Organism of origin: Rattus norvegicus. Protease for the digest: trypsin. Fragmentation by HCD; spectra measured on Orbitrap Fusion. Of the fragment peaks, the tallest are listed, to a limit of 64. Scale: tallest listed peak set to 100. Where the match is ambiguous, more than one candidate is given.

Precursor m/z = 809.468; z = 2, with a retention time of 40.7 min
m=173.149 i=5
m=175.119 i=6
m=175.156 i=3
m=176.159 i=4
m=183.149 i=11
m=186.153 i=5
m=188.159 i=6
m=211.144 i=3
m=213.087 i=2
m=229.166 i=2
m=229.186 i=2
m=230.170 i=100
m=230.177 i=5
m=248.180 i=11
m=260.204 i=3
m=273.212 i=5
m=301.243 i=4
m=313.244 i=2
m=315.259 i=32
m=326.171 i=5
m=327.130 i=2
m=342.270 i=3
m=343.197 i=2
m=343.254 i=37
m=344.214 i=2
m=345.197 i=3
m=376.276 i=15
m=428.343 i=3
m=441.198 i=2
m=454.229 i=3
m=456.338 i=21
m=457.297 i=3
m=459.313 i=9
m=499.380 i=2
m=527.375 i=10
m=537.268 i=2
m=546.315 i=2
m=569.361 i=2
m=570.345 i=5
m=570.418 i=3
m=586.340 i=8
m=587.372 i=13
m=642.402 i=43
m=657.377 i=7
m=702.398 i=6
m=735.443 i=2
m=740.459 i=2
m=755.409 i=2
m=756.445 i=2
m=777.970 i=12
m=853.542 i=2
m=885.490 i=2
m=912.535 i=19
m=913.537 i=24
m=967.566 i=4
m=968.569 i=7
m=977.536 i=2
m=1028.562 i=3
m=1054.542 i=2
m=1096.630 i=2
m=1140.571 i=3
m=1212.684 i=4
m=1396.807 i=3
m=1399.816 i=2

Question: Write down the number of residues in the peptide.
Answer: Number of residues: 10.

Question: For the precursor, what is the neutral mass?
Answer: 1616.921 Da, i.e. (m/z − 1.00728) × 2.

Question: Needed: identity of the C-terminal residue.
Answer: It is lysine (K).

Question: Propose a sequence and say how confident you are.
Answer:
* (+229.16)-ILADPLDQM(+15.99)K(+229.16)	confident, 99%

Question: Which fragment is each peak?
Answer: {"intact tag": 230.17, "a1": 315.26, "int DPL": 326.17, "b1": 343.25, "y1": 376.28, "a2": 428.34, "int DPLD": 441.20, "int PLDQ": 454.23, "b2": 456.34, "y2-CH4SO": 459.31, "a3": 499.38, "b3": 527.38, "y3-CH4SO": 587.37, "b4": 642.40, "y4-CH4SO": 702.40, "y6-CH4SO": 912.54, "b7": 967.57}

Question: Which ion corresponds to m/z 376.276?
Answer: The peak at m/z 376.276 is y1: the last residue (K), charge 1+.